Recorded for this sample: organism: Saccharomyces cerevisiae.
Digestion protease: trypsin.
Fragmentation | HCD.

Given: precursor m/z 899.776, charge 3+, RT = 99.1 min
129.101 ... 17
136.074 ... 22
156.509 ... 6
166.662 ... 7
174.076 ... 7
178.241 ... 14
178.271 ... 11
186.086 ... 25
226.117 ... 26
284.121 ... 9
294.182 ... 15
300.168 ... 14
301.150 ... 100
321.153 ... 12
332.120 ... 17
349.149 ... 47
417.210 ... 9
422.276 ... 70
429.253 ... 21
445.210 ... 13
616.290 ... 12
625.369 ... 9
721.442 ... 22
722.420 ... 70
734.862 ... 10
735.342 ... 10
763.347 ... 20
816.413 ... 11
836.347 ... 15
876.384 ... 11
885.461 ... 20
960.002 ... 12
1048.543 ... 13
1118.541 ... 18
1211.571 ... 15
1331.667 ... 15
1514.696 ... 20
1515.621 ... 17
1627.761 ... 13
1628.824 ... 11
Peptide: QGYLGNFVNNEIHYYYPPVKPQG
Estimated confidence: fairly confident
Other contenders: none
Bonds covered: 7 of 22 | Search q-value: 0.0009
Assignments:
ion	m/z
immonium Y	136.074
b2	186.086
internal PQ	226.117
y3-NH3	284.121
internal PPV	294.182
y3	301.150
a3	321.153
b3-NH3	332.120
b3	349.149
internal PPVK	422.276
b4-NH3	445.210
y6	625.369
y7	722.420
b13-NH3²⁺	735.342
b7-NH3	763.347
y9	1048.543
y19²⁺	1118.541